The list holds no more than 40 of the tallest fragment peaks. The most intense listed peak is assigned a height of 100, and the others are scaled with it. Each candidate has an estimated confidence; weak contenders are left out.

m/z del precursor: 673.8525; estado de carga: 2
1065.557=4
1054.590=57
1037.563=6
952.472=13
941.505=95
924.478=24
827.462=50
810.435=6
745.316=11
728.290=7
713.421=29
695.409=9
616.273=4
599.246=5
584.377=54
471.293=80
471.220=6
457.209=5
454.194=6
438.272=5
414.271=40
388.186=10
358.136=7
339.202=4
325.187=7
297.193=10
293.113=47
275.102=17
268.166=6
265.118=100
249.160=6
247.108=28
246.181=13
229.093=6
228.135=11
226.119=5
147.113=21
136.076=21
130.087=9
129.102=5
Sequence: EYLNNELGPAVK
Assignment confidence: very high, 99%
Intensity explained: 90%
Peak annotations: 265.12 (a2), 941.51 (y9), 471.29 (y5), 1054.59 (y10), 584.38 (y6), 827.46 (y8), 293.11 (b2), 414.27 (y4), 713.42 (y7), 924.48 (y9-NH3), 136.08 (immonium Y), 147.11 (y1), 275.10 (b2-H2O), 246.18 (y2), 228.14 (int(LN)), 745.32 (b6-H2O), 388.19 (b3-H2O), 695.41 (y7-H2O), 130.09 (y1-NH3), 325.19 (int(GPAV)), 358.14 (int(NNE)), 229.09 (int(NN)), 268.17 (int(LGP)), 810.44 (y8-NH3), 1037.56 (y10-NH3), 471.22 (int(LNNE)), 129.10 (y1-H2O), 226.12 (int(GPA)), 616.27 (b5-H2O), 339.20 (int(LGPA))

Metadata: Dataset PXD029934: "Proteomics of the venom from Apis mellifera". In terms of species, the sample is from Apis mellifera. The sample: material: crude venom. Proteins were subjected to digestion with trypsin. Source instrument: Q Exactive HF-X.